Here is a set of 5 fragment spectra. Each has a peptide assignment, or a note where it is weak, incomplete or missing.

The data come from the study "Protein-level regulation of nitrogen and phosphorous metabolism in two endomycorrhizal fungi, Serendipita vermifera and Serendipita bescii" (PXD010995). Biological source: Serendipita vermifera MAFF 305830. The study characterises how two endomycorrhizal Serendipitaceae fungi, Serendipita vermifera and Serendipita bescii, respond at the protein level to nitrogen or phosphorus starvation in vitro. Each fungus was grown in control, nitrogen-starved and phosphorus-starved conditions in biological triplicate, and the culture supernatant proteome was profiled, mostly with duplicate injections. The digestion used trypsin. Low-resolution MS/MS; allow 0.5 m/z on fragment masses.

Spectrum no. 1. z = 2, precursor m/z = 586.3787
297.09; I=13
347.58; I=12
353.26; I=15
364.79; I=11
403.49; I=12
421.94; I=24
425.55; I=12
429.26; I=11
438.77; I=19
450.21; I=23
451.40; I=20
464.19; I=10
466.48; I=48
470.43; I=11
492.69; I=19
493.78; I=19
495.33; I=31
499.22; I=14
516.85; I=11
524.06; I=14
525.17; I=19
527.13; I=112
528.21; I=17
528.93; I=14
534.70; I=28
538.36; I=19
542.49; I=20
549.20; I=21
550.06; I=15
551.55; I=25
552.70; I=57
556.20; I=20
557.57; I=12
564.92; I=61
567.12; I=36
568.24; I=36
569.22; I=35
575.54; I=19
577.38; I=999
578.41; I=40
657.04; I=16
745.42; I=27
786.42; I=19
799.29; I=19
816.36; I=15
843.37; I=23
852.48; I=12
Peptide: unknown
Precursor neutral mass: 1170.743 Da

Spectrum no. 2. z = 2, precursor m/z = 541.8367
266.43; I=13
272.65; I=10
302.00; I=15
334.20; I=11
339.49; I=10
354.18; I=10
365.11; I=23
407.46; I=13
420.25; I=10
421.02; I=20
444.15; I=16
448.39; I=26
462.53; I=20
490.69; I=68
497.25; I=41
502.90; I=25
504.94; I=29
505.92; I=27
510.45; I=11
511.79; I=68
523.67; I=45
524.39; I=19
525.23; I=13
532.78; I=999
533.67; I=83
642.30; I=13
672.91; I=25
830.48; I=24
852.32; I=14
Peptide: unidentified
Precursor neutral mass: 1081.659 Da

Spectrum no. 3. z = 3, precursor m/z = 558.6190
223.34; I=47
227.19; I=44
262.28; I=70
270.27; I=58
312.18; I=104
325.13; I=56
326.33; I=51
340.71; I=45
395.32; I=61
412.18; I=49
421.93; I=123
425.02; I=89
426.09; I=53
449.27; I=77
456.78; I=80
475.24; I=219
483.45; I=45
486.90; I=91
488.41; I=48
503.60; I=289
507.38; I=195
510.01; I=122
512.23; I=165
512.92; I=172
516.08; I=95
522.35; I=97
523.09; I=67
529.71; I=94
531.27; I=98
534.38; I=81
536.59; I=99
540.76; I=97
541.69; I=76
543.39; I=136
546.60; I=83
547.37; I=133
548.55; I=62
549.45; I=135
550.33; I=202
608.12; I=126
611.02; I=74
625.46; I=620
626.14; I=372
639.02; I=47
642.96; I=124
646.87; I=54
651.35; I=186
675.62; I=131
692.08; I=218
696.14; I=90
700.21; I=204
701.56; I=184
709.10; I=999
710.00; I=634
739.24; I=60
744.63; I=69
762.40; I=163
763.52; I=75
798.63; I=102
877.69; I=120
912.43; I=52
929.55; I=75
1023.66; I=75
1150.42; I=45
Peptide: AGKPAPEFNSLSYHR (95%)
Explained intensity: 32% | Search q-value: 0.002 | Taxon: Serendipita vermifera | Precursor neutral mass: 1672.835 Da
Peaks accounted for:
y2: 312.18
b9++: 456.78
y3: 475.24
y8++: 512.23
y13+++: 516.08
b6: 522.35
y10++: 625.46
b7: 651.35
y12++: 709.10
y6: 762.40
y6 isotope: 763.52
b9: 912.43

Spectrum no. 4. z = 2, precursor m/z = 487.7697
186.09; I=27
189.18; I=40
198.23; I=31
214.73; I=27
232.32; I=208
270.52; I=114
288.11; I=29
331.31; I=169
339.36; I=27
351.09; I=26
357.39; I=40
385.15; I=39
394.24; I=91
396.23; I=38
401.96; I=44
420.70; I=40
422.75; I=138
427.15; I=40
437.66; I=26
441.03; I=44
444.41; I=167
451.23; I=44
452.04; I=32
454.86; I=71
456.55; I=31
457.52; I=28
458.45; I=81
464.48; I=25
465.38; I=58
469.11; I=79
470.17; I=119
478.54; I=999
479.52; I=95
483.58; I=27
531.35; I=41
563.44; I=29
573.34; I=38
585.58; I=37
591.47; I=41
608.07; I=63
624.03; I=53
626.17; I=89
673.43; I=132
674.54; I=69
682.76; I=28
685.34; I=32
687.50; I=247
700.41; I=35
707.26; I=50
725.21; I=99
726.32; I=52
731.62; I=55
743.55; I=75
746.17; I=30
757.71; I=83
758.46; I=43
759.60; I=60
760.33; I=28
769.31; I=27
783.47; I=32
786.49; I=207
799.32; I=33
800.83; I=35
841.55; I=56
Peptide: STVNELVGR (98%)
Explained intensity: 44% | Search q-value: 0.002 | Precursor neutral mass: 973.525 Da
Peaks accounted for:
b2: 189.18
y2: 232.32
y3: 331.31
y4: 444.41
prec-H2O++: 478.54
b5: 531.35
y6: 687.50
b7: 743.55
b8-NH3: 783.47
y7: 786.49

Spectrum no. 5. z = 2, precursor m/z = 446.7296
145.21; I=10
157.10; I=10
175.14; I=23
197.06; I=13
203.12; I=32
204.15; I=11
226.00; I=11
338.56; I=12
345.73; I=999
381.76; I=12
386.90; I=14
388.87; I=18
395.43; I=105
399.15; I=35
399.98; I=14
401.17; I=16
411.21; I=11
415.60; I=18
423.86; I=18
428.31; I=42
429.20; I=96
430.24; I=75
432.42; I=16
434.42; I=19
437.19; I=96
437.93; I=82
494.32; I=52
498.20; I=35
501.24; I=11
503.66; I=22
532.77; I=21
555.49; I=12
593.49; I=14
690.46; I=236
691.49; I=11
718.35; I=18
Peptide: SDPVVGYR (98%)
Explained intensity: 71% | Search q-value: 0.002 | Taxon: Serendipita vermifera | Precursor neutral mass: 891.445 Da
Peaks accounted for:
b2: 203.12
y6++: 345.73
y3: 395.43
b4: 399.15
prec-H2O++: 437.93
y4: 494.32
b5: 498.20
y6: 690.46
y6 isotope: 691.49